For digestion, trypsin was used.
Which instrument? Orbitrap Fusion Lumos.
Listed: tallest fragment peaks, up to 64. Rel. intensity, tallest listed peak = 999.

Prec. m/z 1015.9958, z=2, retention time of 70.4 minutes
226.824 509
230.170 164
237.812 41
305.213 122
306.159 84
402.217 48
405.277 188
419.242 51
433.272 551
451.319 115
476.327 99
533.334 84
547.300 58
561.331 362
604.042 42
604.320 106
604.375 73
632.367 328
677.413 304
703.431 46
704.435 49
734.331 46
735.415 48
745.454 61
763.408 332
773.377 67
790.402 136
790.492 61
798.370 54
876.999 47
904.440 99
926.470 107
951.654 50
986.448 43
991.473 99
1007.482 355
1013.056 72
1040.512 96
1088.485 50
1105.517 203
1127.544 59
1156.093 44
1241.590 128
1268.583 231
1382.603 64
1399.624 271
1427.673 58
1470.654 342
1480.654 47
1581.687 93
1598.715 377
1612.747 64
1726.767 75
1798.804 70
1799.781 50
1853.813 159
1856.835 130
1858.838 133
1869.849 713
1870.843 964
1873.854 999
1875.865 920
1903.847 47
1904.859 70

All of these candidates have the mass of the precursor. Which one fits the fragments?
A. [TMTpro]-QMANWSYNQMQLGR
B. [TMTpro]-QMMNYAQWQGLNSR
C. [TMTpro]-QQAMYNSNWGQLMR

C - [TMTpro]-QQAMYNSNWGQLMR. b and y ion matches: 5 for A, 3 for B and 22 for C.

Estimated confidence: almost certain, 99%
Peak assignments:
cleaved tag: 305.213
y2+: 306.159
y3-NH3+: 402.217
a1+: 405.277
y3+: 419.242
b1+: 433.272
a2+: 533.334
y4+: 547.300
b2+: 561.331
y5+: 604.320
a3+: 604.375
b3+: 632.367
a4+: 735.415
b4+: 763.408
y6-NH3+: 773.377
y6+: 790.402
y7+: 904.440
b5+: 926.470
y8+: 991.473
prec-NH3++: 1007.482
b6+: 1040.512
y9-NH3+: 1088.485
y9+: 1105.517
b7+: 1127.544
b8+: 1241.590
y10+: 1268.583
y11-NH3+: 1382.603
y11+: 1399.624
b9+: 1427.673
y12+: 1470.654
y13-NH3+: 1581.687
y13+: 1598.715
b11+: 1612.747